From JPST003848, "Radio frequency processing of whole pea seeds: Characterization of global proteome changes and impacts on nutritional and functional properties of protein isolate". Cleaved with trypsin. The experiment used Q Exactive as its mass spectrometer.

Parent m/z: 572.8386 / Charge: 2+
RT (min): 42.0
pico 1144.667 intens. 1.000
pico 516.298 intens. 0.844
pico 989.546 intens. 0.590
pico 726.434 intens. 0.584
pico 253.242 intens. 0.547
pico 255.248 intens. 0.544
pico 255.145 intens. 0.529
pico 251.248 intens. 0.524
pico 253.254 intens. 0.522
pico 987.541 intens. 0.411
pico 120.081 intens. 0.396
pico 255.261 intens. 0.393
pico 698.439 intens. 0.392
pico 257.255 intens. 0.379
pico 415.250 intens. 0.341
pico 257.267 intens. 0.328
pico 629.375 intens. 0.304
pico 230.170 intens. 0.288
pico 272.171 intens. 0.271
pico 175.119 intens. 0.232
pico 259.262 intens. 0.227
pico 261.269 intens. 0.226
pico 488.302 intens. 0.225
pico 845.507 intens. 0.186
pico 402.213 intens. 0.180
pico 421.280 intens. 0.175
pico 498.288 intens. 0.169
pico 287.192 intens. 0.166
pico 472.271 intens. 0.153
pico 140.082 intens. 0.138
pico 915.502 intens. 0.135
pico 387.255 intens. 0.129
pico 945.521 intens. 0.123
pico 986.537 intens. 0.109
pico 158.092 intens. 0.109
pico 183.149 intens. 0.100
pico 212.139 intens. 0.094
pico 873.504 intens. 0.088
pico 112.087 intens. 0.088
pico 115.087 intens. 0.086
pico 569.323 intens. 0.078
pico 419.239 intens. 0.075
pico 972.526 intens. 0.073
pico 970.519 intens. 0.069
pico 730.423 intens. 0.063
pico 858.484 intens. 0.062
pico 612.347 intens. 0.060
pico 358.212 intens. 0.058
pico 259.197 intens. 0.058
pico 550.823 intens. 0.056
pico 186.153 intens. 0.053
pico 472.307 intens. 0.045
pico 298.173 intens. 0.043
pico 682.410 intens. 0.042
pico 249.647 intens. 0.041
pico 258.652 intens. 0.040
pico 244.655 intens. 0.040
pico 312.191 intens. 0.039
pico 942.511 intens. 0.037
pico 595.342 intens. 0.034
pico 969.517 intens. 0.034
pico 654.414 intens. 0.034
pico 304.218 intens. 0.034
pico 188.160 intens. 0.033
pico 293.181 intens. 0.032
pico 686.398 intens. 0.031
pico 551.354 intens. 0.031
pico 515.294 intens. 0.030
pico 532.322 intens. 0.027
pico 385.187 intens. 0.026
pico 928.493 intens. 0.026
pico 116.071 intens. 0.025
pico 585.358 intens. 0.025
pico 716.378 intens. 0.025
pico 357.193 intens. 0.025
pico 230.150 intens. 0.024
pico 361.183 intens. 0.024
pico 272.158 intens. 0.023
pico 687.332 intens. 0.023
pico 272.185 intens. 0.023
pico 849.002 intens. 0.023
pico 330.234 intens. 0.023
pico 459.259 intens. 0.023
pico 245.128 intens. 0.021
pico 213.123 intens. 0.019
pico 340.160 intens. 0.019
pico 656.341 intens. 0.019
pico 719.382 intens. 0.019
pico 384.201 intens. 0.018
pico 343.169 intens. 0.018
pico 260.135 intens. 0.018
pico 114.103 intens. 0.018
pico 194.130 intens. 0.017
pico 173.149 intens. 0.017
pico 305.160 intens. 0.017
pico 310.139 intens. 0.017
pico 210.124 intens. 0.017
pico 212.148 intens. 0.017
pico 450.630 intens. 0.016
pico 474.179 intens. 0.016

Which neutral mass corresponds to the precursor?
In daltons, 1143.663, from (m/z − 1.00728) × 2.

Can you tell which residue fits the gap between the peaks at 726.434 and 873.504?
The gap is 147.070, which matches phenylalanine (F), residue mass 147.068.

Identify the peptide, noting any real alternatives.
1. (tmt)-GQTPLFPR, probability 0.99

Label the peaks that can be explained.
{"immonium R-NH3": 112.09, "immonium F": 120.08, "y(1)-NH3+": 158.09, "y(1)+": 175.12, "intact tag": 230.17, "y(2)-NH3+": 255.15, "a(1)+": 259.20, "y(2)+": 272.17, "b(1)+": 287.19, "int. TPL": 312.19, "int. PLF": 358.21, "a(2)+": 387.26, "y(3)-NH3+": 402.21, "b(2)+": 415.25, "y(3)+": 419.24, "int. TPLF": 459.26, "a(3)+": 488.30, "b(3)-H2O+": 498.29, "y(4)-NH3+": 515.29, "b(3)+": 516.30, "y(4)+": 532.32, "b(4)-H2O+": 595.34, "y(5)-NH3+": 612.35, "y(5)+": 629.38, "a(5)+": 698.44, "b(5)+": 726.43, "y(6)+": 730.42, "a(6)+": 845.51, "y(7)+": 858.48, "b(6)+": 873.50, "prec+": 1144.67}

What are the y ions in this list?
y1, y2, y3, y4, y5, y6 and y7.

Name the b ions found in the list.
b1, b2, b3, b5 and b6.

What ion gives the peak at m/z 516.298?
The m/z 516.298 peak is b(3)+, meaning the first 3 residues (GQT), charge 1+.

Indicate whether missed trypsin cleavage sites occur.
No.